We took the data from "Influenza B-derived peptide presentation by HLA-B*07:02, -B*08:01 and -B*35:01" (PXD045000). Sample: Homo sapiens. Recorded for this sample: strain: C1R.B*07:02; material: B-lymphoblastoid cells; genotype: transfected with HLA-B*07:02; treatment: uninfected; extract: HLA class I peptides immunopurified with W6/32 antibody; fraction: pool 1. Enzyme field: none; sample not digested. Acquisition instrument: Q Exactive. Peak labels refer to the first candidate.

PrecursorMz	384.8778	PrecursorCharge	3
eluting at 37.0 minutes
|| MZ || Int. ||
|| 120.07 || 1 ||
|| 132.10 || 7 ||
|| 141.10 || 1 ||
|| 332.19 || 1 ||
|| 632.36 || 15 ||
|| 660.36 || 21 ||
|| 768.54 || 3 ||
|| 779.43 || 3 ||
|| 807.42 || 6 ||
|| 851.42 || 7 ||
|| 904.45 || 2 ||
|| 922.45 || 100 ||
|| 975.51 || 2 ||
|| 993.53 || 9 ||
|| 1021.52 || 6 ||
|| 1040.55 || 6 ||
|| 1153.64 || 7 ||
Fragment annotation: 922.45 [b8] | 660.36 [b6] | 632.36 [a6] | 993.53 [a9] | 132.10 [y1] | 807.42 [b7] | 1021.52 [b9] | 779.43 [a7] | 904.45 [b8-H2O] | 141.10 [a2]
Suggested sequence: APRTPHFDVI (good)
Modifications: none
Chemical formula: C53H81N15O14
Calculated monoisotopic mass: 1151.6087 Da
Precursor error: +2.4 ppm
Share of listed intensity explained: 87%
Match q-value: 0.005
Source protein: 5-taurinomethyluridine-[tRNA] synthase subunit MTO1, mitochondrial (MTO1, Q9Y2Z2)
Protein's organism: Homo sapiens
Observed mass: 1151.612 Da